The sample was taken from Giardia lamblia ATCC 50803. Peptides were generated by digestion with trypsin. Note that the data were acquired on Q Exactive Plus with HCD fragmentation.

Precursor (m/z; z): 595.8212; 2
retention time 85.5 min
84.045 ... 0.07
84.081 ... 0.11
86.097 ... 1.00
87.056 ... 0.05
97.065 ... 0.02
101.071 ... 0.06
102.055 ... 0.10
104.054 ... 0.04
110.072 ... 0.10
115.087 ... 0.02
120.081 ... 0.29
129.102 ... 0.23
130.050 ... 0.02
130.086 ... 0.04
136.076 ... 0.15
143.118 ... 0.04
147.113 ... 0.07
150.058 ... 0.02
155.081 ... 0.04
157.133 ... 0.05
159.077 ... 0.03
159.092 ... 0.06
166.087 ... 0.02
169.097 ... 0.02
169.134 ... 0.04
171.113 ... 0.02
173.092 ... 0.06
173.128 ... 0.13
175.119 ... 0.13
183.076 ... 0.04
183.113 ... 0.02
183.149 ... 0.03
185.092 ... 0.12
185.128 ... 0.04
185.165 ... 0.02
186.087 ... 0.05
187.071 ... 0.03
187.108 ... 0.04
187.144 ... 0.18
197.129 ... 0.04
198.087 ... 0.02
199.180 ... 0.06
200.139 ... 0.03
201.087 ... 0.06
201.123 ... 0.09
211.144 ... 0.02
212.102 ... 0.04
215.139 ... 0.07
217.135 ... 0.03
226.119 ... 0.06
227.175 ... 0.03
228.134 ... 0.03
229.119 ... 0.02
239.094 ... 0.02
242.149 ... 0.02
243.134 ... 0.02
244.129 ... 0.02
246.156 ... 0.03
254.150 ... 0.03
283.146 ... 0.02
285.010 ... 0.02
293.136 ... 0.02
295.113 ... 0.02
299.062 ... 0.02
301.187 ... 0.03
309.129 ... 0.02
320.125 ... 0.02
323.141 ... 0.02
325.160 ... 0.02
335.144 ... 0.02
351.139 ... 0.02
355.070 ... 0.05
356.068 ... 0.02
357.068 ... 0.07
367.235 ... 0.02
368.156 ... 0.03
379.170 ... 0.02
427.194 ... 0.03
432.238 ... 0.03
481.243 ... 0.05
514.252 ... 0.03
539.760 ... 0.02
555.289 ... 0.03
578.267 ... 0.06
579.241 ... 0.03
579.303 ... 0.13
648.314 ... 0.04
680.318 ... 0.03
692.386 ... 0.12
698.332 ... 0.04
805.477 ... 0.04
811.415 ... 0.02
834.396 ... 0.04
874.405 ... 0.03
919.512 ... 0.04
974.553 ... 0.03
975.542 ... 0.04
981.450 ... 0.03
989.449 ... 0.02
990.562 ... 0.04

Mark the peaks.
y1 +R = 175.119 | y2 +A = 246.156 | y3 +W = 432.238 | y4 +F = 579.303 | y5 +I = 692.386 | y6 +L = 805.477 | y7 +N = 919.512 | y8 +A = 990.562 | b2 +EA = 201.087 | b2-H2O = 183.076 | b4-H2O = 368.156 | b5-H2O = 481.243 | a1 = 102.055 | a2 = 173.092 | a3 = 244.129 | imm(E-H2O) = 84.045 | imm(L/I) = 86.097 | imm(N) = 87.056 | imm(F) = 120.081 | imm(W) = 159.092

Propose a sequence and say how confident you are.
1) EAANLIFWAR, 0.99

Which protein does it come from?
Uncharacterized protein (GL50803_006413, A0A644F668, Giardia intestinalis), residues 39 to 48.